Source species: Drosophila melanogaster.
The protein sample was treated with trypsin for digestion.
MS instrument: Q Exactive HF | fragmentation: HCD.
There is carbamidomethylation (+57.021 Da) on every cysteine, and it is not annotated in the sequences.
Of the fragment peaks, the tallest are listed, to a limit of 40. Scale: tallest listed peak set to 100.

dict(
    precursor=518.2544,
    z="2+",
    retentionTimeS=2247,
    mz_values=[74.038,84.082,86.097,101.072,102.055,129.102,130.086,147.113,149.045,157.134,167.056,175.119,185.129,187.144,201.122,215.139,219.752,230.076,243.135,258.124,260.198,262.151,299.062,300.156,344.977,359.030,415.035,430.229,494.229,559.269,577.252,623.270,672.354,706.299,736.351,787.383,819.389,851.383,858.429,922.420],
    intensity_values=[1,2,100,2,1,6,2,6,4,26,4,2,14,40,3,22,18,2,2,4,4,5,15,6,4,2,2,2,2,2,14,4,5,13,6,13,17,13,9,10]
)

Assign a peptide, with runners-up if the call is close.
IADLEM[Oxidation]AEK
Confidence in the match: secure, 99%
Lower-ranked matches: none

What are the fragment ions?
147.113: y1; 494.229: y4; 623.270: y5; 736.351: y6; 851.383: y7; 922.420: y8; 185.129: b2; 300.156: b3; 129.102: y1-H2O; 130.086: y1-NH3; 430.229: y4-CH4SO; 559.269: y5-CH4SO; 672.354: y6-CH4SO; 787.383: y7-CH4SO; 157.134: a2; 215.139: int LE-CO; 243.135: int LE; 84.082: immonium K-NH3; 86.097: immonium L/I; 102.055: immonium E

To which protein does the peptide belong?
T-complex protein 1 subunit beta (CCT2, Q9W392), residues 264 to 272.

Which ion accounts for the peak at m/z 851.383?
m/z 851.383 is identified as y7, representing the last 7 residues (DLEMAEK), charge 1+.

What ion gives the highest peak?
That peak, m/z 86.097, is immonium L/I: the immonium ion of leucine or isoleucine.